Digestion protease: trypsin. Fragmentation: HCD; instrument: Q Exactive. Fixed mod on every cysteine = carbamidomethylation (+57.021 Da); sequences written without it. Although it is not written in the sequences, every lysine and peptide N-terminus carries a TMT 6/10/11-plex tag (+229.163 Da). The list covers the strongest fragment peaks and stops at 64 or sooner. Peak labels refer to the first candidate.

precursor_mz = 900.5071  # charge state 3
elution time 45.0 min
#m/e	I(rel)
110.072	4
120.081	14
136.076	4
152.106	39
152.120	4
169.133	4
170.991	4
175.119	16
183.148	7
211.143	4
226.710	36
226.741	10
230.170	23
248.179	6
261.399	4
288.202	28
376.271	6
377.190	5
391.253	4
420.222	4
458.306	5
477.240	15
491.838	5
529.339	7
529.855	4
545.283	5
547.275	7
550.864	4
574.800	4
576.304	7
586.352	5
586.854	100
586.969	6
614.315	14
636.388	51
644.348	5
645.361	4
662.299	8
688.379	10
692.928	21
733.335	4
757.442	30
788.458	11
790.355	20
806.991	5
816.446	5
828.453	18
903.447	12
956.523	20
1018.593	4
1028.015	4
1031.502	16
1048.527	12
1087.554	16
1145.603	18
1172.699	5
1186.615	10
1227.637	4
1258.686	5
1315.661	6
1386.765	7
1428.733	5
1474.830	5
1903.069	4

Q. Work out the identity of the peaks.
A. 175.12 (y1 +R) | 288.20 (y2 +L) | 547.28 (y5 +GSD) | 828.45 (y8 +PLA) | 956.52 (y10 +GA) | 1087.55 (y11 +M) | 1186.62 (y12 +V) | 1315.66 (y13 +E) | 1428.73 (y14 +L) | 458.31 (b4^2) | 529.34 (b6^2 +AA) | 1172.70 (b7 +D) | 586.85 (b7^2) | 636.39 (b8^2 +V) | 692.93 (b9^2 +L) | 757.44 (b10^2 +E) | 806.99 (b11^2 +V) | 1048.53 (y21-17^2) | 183.15 (internal-PL-28) | 211.14 (internal-PL) | 230.17 (cleaved tag)

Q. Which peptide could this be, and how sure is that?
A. KLNTAADVLEVMGAPLAGSDLR
Certainty: 0.99
Runners-up: none

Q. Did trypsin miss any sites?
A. Count: 1. Location: after K1.